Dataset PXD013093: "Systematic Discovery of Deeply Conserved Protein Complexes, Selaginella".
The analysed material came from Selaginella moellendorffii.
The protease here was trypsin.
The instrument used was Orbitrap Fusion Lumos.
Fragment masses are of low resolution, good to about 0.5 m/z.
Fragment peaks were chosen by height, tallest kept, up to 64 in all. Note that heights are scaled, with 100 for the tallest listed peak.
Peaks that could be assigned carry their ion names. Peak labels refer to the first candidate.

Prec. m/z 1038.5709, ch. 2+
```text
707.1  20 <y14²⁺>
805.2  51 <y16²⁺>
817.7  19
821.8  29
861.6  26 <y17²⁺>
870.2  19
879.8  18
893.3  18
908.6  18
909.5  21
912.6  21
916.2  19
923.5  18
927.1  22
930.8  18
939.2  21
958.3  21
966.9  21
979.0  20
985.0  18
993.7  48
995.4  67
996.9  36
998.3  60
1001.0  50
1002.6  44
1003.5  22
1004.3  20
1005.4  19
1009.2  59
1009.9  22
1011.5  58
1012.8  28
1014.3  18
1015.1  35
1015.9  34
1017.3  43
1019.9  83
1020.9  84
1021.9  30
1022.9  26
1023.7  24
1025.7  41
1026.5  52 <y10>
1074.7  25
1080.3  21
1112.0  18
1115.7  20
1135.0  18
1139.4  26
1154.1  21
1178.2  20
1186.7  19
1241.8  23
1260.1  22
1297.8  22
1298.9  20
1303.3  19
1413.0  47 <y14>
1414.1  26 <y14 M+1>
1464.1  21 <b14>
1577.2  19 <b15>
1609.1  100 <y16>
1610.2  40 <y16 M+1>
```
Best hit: ILQIPVPSSDGNEILPQGAK
Match probability: 90%
PTMs: none; Calculated monoisotopic mass: 2075.1263 Da; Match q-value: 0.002; Observed mass: 2075.127 Da